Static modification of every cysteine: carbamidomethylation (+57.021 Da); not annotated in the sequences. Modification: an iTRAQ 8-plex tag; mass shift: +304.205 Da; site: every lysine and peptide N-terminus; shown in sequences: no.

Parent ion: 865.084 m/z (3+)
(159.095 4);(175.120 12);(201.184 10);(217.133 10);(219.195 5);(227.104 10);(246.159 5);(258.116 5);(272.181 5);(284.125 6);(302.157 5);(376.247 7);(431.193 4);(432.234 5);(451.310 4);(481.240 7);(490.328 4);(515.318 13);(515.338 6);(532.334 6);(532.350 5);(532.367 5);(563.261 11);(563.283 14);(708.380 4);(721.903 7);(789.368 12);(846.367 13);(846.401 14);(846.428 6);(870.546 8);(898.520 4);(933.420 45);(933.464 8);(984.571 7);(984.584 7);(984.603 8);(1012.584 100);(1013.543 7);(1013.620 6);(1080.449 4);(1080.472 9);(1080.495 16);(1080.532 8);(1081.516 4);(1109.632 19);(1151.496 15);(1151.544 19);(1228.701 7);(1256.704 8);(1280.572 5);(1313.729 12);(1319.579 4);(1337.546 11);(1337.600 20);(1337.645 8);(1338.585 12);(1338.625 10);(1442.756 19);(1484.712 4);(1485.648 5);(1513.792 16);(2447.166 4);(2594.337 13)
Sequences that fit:
#1 ARPPTANPFGEAFSGPEMWAR | almost certain
Theoretical neutral mass: 2592.2850 Da
Intensity explained: 67%
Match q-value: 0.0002
Order not shown by the fragments: P3-A6, P16-E17
Annotated peaks:
175.120	y1
227.104	internal-PE
246.159	y2
284.125	internal-GPE
376.247	b1
431.193	internal-PFGE
432.234	y3
481.240	internal-PPTAN
515.318	b2-NH3
532.350	b2
563.283	y4
721.903	b11^2
789.368	y6
846.401	y7
870.546	a6
898.520	b6
933.420	y8
984.584	a7
1012.584	b7
1080.495	y9
1081.516	b18^2
1109.632	b8
1151.544	y10
1228.701	a9
1256.704	b9
1280.572	y11
1313.729	b10
1319.579	y12-H2O
1337.600	y12
1338.585	y12 M+1
1338.625	y12 M+1
1442.756	b11
1513.792	b12

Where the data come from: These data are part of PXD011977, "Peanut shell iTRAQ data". Taxonomy: Arachis hypogaea. The proteins were cleaved with trypsin. The mass spectrometer was TripleTOF 5600.